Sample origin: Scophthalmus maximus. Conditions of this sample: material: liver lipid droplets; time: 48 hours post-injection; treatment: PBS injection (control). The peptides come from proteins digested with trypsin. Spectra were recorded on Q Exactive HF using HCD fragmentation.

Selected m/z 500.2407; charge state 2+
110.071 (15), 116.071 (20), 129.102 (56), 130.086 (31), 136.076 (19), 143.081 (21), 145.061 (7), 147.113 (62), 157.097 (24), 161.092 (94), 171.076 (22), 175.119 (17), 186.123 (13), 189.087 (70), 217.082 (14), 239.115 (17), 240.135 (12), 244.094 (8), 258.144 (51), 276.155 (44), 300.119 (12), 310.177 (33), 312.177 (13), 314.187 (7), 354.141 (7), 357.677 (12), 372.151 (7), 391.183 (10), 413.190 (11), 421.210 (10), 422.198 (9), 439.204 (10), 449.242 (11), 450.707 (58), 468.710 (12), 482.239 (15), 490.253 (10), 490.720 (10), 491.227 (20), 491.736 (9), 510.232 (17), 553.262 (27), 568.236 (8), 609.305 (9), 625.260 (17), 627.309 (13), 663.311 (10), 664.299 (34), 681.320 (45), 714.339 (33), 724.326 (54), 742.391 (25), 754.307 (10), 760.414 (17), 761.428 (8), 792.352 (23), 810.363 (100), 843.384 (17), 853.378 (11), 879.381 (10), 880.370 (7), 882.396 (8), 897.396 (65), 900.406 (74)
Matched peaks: y1 = 147.113, y2 = 276.155, y3 = 391.183, y4 = 490.253, y5 = 627.309, y6 = 714.339, y6²⁺ = 357.677, y7 = 843.384, y7²⁺ = 422.198, y8 = 900.406, y8²⁺ = 450.707, b2 = 157.097, b5 = 510.232, b6 = 609.305, b7 = 724.326, b8 = 853.378, y1-NH3 = 130.086, y7-H2O²⁺ = 413.190, y8-H2O = 882.396, a2 = 129.102, a3 = 258.144, a5 = 482.239, int. ES-CO = 189.087, int. ES = 217.082, int. ESH = 354.141, imm H = 110.071
Proposed peptide: VGESHVDEK [0.99]
Mods: none; Formula: C41H66N12O17; Calculated monoisotopic mass: 998.4669 Da; Neutral mass: 998.467 Da